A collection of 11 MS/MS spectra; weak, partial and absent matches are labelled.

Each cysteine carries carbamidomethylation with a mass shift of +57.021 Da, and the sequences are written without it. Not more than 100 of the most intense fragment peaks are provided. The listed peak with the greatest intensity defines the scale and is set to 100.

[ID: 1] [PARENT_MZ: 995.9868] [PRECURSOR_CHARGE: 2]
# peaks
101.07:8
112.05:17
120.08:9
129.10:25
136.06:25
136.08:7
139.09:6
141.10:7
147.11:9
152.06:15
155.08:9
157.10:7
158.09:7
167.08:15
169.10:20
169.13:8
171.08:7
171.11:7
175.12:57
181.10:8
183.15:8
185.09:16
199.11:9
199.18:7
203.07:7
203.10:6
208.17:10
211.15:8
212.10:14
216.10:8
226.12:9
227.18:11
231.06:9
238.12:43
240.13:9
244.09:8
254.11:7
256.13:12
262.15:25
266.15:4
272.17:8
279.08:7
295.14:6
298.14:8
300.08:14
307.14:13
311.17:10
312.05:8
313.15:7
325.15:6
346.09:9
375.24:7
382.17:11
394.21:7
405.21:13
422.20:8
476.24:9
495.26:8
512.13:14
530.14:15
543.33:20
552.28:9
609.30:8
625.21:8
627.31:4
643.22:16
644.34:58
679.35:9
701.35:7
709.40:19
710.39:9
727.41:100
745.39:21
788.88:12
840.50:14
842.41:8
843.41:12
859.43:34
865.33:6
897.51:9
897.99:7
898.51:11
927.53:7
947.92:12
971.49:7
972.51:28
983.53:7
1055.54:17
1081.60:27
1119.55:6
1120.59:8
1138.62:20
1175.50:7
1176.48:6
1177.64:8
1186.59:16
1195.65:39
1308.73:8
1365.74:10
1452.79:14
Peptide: none found

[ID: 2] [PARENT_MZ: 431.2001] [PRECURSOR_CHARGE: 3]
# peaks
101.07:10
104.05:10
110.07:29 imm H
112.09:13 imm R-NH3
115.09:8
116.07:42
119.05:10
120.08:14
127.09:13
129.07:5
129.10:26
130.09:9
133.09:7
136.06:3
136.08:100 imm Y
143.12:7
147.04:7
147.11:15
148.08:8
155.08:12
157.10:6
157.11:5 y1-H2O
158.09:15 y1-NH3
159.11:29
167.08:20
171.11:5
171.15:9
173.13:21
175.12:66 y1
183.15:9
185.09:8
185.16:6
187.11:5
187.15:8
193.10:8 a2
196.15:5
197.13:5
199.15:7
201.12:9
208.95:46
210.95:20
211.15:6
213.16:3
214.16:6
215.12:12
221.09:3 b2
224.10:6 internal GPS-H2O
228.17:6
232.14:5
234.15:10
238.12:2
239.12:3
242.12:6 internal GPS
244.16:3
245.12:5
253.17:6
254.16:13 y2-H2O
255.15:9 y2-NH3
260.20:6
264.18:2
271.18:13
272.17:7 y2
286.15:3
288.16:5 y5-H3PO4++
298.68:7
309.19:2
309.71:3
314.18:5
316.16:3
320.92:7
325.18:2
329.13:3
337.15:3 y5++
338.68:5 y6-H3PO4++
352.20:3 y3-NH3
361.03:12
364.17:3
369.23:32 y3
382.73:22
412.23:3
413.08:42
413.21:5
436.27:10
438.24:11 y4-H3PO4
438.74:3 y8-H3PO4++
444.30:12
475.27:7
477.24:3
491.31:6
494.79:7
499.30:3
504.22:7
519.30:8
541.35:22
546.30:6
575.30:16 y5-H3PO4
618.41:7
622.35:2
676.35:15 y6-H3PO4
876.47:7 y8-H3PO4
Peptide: YGPSITHS[+79.9663]PPR, probability 99%
Bonds covered: 5 of 10; Stretches of unproven order: Y1-G2, P3-T6, H7-S8

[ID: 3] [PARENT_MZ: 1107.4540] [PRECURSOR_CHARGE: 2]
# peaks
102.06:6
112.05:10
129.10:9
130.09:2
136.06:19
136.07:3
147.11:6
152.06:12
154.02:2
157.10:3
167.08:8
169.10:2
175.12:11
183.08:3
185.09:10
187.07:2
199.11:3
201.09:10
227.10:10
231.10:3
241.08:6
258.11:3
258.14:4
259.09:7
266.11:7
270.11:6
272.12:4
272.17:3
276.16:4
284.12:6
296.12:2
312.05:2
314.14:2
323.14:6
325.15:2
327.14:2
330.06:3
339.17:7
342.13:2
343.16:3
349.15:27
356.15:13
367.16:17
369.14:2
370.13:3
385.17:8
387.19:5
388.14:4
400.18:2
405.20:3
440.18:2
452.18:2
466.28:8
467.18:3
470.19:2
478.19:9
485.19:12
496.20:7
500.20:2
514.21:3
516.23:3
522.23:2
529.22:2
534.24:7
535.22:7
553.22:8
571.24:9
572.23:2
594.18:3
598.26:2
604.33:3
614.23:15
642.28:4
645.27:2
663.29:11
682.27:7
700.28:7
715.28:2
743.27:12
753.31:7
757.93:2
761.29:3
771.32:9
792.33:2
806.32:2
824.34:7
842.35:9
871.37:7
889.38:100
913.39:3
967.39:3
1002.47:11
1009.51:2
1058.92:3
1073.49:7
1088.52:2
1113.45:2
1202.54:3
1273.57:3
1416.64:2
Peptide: unassigned

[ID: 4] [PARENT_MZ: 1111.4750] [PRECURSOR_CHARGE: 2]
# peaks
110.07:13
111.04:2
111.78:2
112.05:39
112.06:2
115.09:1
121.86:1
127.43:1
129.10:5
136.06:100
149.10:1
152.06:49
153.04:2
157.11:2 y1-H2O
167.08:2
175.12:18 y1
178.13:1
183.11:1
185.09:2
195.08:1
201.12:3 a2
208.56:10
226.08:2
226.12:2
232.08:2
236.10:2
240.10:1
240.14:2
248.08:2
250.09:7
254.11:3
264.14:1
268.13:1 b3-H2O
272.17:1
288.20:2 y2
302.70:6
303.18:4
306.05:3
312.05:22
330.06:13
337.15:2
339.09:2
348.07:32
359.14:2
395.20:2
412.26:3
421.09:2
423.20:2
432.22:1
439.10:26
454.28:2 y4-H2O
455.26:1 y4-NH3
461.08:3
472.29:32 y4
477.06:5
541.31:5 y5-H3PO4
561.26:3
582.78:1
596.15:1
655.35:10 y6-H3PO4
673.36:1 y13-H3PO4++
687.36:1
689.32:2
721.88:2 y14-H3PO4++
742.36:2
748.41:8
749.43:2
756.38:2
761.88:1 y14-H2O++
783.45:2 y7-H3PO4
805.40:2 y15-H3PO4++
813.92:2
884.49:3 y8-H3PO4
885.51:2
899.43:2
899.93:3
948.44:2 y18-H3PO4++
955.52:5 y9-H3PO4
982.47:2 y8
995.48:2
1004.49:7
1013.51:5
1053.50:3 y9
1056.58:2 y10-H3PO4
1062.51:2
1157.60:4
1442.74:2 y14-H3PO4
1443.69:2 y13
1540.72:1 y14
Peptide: EVGNDS[+79.9663]PSTTTATKNS[+79.9663]PSLR, probability 99%
Bonds covered: 7 of 19; Stretches of unproven order: E1-S6, S8-T11, T13-S16, P17-S18

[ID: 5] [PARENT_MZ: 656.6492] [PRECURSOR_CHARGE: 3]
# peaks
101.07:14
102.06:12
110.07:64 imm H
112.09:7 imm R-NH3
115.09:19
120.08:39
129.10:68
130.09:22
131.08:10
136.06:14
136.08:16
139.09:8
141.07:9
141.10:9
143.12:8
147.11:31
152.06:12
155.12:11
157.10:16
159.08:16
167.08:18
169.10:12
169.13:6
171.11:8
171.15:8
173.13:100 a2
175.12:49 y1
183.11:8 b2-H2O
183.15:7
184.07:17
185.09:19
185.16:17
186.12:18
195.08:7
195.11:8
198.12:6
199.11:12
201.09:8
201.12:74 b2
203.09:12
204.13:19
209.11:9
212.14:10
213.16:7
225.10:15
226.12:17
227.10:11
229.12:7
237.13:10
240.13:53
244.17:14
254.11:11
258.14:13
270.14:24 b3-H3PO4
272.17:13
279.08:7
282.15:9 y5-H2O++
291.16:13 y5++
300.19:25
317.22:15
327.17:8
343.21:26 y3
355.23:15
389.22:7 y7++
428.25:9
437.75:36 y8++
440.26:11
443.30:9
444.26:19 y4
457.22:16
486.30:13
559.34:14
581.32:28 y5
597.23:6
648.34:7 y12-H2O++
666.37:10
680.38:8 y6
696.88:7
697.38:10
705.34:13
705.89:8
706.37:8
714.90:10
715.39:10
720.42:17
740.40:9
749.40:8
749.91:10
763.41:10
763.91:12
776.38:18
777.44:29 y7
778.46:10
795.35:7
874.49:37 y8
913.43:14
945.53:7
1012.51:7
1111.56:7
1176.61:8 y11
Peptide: SIS[+79.9663]LSSHSNTPPVHTPAR, probability 35%; else SISLSSHSNT[+79.9663]PPVHTPAR, probability 25%; else SISLS[+79.9663]SHSNTPPVHTPAR, probability 20%; else SISLSS[+79.9663]HSNTPPVHTPAR, probability 10%
The peaks do not settle the modification site.

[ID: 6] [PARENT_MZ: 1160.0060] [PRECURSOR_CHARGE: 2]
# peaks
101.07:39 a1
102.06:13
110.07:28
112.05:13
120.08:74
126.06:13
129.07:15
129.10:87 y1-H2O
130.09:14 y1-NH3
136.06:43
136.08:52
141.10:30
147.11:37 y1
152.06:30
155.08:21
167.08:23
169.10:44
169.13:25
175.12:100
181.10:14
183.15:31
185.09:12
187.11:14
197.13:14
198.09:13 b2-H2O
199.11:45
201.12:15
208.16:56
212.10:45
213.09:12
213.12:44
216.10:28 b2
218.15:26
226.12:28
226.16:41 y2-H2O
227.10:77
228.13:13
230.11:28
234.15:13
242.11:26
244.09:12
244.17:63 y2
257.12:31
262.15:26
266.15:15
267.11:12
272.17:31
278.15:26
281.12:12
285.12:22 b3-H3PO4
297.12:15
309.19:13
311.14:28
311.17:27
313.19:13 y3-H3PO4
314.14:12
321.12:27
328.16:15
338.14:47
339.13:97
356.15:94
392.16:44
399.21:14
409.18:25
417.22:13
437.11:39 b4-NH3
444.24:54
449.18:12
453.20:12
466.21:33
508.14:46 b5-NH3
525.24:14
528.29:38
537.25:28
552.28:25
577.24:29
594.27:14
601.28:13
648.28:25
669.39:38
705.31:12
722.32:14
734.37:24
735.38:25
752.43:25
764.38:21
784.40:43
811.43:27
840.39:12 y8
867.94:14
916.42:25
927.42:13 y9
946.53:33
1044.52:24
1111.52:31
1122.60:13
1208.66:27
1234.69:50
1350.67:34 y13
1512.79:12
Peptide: QSS[+79.9663]AAGQAGMPVNLSGTGLTS[+79.9663]PK, probability 70%; else QS[+79.9663]SAAGQAGMPVNLSGTGLTS[+79.9663]PK, probability 15%; else none of these, probability 15%
The peaks do not settle the modification site.

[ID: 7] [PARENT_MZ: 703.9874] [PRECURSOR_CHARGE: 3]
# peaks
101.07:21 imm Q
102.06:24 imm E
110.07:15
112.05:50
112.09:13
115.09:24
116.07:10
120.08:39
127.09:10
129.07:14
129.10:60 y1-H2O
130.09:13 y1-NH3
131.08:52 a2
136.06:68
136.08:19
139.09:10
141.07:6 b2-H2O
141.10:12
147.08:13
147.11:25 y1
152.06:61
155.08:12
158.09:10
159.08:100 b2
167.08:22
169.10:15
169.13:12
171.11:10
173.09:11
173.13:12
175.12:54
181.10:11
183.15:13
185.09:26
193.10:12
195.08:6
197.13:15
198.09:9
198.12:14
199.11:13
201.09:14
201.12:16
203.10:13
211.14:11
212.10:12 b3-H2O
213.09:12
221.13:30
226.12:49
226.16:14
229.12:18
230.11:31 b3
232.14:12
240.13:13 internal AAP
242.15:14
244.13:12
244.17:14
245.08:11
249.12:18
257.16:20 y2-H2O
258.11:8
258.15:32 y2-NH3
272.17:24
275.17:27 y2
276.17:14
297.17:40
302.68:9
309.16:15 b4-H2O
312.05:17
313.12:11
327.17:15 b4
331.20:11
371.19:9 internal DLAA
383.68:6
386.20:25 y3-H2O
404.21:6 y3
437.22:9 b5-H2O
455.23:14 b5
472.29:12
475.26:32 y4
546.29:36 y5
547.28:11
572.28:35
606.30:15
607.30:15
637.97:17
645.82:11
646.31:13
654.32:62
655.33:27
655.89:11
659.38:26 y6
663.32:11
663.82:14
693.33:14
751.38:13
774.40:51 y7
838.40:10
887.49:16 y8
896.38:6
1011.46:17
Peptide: SAAPQTQS[+79.9663]QDEIDLAAEQK, probability 70%; else SAAPQT[+79.9663]QSQDEIDLAAEQK, probability 20%
The peaks do not settle the modification site.

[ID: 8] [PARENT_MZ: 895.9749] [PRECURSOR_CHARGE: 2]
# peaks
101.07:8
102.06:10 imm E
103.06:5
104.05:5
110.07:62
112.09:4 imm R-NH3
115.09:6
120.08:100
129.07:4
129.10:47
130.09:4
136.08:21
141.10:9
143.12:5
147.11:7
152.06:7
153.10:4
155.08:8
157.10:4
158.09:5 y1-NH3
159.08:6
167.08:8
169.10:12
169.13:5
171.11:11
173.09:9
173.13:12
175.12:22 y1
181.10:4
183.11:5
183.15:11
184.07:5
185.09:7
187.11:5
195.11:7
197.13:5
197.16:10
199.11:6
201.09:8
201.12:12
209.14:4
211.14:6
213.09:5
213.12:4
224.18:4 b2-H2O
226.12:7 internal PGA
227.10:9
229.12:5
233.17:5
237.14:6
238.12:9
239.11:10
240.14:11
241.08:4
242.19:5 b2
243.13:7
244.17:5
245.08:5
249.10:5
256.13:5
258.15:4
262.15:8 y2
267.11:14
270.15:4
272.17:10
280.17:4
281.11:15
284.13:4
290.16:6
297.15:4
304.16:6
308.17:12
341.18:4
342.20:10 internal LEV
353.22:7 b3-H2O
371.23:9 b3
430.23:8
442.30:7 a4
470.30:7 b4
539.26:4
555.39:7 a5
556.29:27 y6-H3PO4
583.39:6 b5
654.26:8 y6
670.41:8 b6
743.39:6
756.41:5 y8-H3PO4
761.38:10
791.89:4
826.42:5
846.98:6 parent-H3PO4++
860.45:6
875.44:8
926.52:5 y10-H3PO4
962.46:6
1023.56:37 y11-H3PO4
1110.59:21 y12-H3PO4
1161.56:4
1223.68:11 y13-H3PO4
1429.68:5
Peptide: KLEVLSPGLTVPGAS[+79.9663]SR, probability 75%; else KLEVLSPGLT[+79.9663]VPGASSR, probability 15%; else KLEVLSPGLTVPGASS[+79.9663]R, probability 10%
The peaks do not settle the modification site.

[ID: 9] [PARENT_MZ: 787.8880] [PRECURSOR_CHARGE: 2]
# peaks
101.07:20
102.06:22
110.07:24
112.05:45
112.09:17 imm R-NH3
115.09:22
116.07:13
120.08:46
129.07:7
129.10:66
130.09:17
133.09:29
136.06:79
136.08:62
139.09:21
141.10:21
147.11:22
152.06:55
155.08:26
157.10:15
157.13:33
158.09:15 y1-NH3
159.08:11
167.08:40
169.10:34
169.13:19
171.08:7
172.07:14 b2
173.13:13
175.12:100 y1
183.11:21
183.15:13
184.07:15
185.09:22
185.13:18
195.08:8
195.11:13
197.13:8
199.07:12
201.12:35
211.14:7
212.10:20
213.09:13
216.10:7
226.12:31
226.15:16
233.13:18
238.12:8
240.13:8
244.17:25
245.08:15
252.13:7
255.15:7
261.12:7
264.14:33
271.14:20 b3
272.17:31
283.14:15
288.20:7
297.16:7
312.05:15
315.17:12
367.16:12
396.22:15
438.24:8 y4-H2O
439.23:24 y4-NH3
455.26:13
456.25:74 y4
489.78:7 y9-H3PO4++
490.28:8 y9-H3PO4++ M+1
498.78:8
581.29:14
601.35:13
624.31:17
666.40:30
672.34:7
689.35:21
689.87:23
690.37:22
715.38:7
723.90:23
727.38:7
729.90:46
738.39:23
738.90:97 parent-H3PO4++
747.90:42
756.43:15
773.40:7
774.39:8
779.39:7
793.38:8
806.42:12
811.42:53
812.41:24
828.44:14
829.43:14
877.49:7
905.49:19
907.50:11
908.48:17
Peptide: NGVIDRSS[+79.9663]PLPPSR, probability 70%; else NGVIDRS[+79.9663]SPLPPSR, probability 15%
The peaks do not settle the modification site.

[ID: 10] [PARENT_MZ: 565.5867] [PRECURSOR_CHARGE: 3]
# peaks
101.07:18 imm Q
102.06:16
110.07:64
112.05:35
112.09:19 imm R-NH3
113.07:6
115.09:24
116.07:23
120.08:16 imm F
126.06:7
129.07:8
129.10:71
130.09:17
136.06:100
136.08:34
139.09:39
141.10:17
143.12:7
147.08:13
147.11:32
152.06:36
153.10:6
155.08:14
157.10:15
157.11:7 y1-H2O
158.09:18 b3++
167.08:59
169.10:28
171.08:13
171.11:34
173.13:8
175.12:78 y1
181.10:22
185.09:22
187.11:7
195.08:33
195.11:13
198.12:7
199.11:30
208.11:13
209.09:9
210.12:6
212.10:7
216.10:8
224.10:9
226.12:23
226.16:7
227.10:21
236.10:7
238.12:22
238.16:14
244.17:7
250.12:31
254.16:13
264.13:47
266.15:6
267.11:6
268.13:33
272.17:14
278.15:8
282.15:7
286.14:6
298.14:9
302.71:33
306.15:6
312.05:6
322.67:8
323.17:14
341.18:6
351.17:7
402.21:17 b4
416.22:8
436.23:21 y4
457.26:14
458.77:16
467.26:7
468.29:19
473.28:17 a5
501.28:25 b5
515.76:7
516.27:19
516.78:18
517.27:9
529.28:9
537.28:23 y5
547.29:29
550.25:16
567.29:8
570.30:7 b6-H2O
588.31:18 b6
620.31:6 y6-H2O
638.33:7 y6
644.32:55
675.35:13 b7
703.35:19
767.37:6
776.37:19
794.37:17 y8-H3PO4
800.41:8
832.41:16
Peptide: RASSVSSQSS[+79.9663]TTGGFR, probability 45%; else RASSVSSQS[+79.9663]STTGGFR, probability 45%; else none of these, probability 10%
The peaks do not settle the modification site.

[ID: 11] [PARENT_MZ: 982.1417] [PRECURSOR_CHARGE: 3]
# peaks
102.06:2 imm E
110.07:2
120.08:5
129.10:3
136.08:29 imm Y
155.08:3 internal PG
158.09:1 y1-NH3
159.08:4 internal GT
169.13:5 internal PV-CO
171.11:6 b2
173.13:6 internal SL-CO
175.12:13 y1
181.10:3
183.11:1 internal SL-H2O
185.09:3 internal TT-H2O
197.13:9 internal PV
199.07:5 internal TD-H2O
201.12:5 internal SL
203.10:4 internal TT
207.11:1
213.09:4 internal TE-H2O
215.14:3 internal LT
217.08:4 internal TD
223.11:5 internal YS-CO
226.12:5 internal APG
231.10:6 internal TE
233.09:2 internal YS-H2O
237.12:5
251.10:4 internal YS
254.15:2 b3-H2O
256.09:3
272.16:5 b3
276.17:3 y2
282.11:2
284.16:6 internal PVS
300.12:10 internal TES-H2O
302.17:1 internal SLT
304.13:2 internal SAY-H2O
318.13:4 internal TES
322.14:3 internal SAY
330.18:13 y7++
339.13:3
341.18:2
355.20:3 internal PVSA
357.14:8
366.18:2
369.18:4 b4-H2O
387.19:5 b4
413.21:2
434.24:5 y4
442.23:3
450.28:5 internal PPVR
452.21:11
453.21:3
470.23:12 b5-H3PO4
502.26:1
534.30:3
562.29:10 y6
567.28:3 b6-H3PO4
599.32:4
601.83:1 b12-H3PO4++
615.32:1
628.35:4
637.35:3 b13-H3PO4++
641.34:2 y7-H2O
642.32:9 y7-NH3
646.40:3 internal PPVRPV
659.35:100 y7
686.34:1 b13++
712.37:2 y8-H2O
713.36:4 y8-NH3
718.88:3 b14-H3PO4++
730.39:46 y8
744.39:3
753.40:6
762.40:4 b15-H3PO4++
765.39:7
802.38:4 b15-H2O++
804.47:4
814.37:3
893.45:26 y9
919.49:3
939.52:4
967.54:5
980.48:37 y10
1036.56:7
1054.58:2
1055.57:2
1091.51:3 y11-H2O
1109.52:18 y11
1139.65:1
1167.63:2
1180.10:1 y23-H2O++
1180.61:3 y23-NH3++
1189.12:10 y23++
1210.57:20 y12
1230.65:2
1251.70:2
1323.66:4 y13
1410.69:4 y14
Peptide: LGTDT[+79.9663]PPVRPVSAYSLTESYAPGAGTTR, probability 85%; else LGTDTPPVRPVS[+79.9663]AYSLTESYAPGAGTTR, probability 15%
The peaks do not settle the modification site.
Bonds covered: 17 of 27; Stretches of unproven order: L1-G2, P6-A13, G23-A24, G25-T26

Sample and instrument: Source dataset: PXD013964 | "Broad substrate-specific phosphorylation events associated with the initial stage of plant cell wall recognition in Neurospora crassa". Sample source (organism): Neurospora crassa. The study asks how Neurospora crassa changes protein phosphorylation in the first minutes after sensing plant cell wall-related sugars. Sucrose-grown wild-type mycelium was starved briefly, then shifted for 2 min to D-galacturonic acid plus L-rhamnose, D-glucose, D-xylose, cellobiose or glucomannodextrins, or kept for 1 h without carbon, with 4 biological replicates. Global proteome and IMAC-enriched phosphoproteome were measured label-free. Cleavage enzyme: trypsin. Spectra from Q Exactive.